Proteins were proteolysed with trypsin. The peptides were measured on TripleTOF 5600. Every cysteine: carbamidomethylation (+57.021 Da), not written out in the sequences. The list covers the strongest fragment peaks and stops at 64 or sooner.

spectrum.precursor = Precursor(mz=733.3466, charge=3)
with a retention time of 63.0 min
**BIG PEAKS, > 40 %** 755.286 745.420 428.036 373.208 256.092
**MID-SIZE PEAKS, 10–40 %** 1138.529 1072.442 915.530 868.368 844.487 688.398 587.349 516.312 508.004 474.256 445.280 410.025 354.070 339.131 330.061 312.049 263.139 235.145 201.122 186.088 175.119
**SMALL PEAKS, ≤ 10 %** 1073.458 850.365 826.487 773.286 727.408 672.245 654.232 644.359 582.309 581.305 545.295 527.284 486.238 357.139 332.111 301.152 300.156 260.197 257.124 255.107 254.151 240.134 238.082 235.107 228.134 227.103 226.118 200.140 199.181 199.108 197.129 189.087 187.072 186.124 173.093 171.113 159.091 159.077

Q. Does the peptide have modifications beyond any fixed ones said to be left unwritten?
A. Yes, as follows: phosphorylation on S1.

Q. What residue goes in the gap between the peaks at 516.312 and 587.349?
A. Subtraction gives 71.037, which matches the residue mass of alanine (A) (71.037).

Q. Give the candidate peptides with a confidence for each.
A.
* S(ph)GETEDATIADLAVGTAAGQIK (90%)

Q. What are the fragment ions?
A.
mz,ion
159.077,int GT
171.113,int AV
173.093,int AT
186.088,int GQ
187.072,int GE
228.134,int AVG
256.092,b3-H3PO4
257.124,int AGQ
260.197,y2
300.156,int IAD
301.152,int GTAA
354.070,b3
357.139,b4-H3PO4
373.208,y8²⁺
445.280,y4
516.312,y5
587.349,y6
672.245,b7-H3PO4
688.398,y7
727.408,y8-H2O
745.420,y8
773.286,b8-H3PO4
826.487,y9-H2O
844.487,y9
915.530,y10
1072.442,b11-H3PO4